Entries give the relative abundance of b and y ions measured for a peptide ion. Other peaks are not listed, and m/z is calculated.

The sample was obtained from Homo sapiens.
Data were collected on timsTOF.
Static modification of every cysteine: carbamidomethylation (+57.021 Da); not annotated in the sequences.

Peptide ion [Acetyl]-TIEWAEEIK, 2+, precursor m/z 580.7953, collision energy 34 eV
260.20	158	y2
389.24	74	y3
518.28	171	y4
572.27	329	b4
589.32	179	y5
643.31	358	b5
772.35	407	b6
775.40	127	y6
901.39	999	b7
904.44	88	y7
1014.48	197	b8

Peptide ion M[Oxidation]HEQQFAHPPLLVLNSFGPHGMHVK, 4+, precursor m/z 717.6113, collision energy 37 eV
246.18	928	y2
514.28	106	y4
571.30	752	y5
666.81	999	b11^2+
670.26	952	b5
772.89	658	b13^2+
805.41	752	y7
817.33	388	b6
862.44	435	y8
873.48	388	y16^2+
888.37	576	b7
922.01	470	y17^2+
1009.50	787	y9
1096.54	564	y10
1210.58	482	y11

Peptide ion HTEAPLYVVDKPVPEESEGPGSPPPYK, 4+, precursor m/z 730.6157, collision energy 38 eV
368.16	378	b3
407.23	385	y3
421.72	592	y8^2+
439.19	592	b4
504.28	457	y4
505.77	300	b9^2+
601.33	820	y5
649.33	999	b6
688.37	293	y6
785.38	564	y15^2+
812.39	293	b7
842.44	364	y8
899.46	628	y9
902.96	642	b16^2+
911.46	171	b8
1005.00	557	y19^2+
1010.53	185	b9
1116.54	357	b21^2+
1449.77	71	b13

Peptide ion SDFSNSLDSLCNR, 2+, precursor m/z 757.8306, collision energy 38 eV
289.16	269	y2
449.19	505	y3
562.28	241	y4
638.24	241	b6
649.31	241	y5
751.33	417	b7
764.34	999	y6
877.42	230	y7
964.45	115	y8
1078.49	318	y9
1165.53	60	y10

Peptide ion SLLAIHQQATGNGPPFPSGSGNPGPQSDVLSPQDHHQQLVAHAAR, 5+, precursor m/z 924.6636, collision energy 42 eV
314.21	712	b3
385.24	943	b4
498.33	296	b5
525.29	870	y5
532.30	601	b10^2+
565.81	740	y10^2+
624.36	620	y6
634.34	916	y11^2+
635.39	398	b6
694.87	675	b14^2+
763.45	749	b7
804.41	897	y14^2+
847.93	416	y15^2+
865.50	870	y8
891.50	398	b8
904.47	805	y16^2+
954.00	999	y17^2+
962.54	546	b9
993.56	231	y9
1055.03	740	y19^2+
1120.61	453	b11
1130.62	370	y10
1167.59	555	y21^2+
1196.10	814	y22^2+
1267.68	435	y11

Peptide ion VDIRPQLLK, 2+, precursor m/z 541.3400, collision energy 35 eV
260.20	236	y2
328.19	258	b3
373.28	117	y3
484.29	187	b4
581.34	30	b5
598.39	81	y5
709.40	999	b6
754.49	160	y6
822.48	280	b7
867.58	65	y7
935.57	147	b8
982.60	261	y8

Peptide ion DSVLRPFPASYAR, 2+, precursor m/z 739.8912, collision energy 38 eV
302.13	279	b3
409.22	999	y3
567.29	474	y5
664.34	381	y6
668.37	178	b6
811.41	542	y7
815.44	93	b7
908.46	178	y8
983.53	745	b9
1070.56	559	b10
1304.66	169	b12

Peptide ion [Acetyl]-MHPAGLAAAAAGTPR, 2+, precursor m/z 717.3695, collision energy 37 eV
311.12	969	b2
430.24	436	y4
479.21	383	b4
501.28	593	y5
536.23	383	b5
572.32	436	y6
643.35	518	y7
649.31	346	b6
714.39	150	y8
720.35	593	b7
785.43	999	y9
791.39	526	b8
862.42	992	b9
898.51	488	y10
955.53	323	y11
1026.57	338	y12
1061.52	376	b12
1123.62	541	y13

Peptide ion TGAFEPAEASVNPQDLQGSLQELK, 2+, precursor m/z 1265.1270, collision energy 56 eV
506.22	975	b5
517.30	487	y4
674.31	889	b7
774.44	682	y7
874.39	646	b9
902.49	999	y8
1015.58	999	y9
1060.49	475	b11
1130.61	524	y10
1258.66	877	y11
1355.72	280	y12
1399.65	597	b14
1655.86	402	y15